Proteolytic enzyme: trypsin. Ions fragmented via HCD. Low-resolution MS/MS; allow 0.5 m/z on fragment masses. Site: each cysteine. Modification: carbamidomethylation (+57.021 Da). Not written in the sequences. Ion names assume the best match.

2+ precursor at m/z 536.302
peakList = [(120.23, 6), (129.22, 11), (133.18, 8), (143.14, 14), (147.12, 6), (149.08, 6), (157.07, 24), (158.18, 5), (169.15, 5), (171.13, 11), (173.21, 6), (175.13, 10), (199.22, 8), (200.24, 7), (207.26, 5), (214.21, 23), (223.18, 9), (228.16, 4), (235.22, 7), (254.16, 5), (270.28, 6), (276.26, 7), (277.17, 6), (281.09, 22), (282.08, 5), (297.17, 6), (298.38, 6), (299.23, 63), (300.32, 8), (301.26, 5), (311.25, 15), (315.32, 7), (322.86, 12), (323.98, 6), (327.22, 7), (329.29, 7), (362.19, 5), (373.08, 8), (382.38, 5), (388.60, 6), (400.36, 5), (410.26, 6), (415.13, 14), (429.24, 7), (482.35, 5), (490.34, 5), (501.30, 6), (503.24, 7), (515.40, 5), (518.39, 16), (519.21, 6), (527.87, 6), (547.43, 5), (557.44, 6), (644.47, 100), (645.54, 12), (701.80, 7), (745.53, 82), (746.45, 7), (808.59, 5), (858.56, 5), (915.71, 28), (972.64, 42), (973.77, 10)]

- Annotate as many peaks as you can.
  129.22 a2+; 157.07 b2+; 175.13 y1+; 214.21 b3+; 299.23 a4+; 322.86 y5++; 327.22 b4+; 400.36 a5+; 410.26 b5-H2O+; 547.43 y4+; 644.47 y5+; 645.54 y5+ 13C; 745.53 y6+; 746.45 y6+ 13C; 858.56 y7+; 915.71 y8+; 972.64 y9+; 973.77 y9+ 13C

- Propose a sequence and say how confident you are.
  VGGITPQIMR (prob. 0.99)

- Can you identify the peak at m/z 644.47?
  That peak, m/z 644.47, is y5+: the last 5 residues (PQIMR), charge 1+.

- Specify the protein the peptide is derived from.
  Polyribonucleotide nucleotidyltransferase (pnp, Q9RSR1), residues 515 to 524.

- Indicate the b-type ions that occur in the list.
  b2, b3 and b4.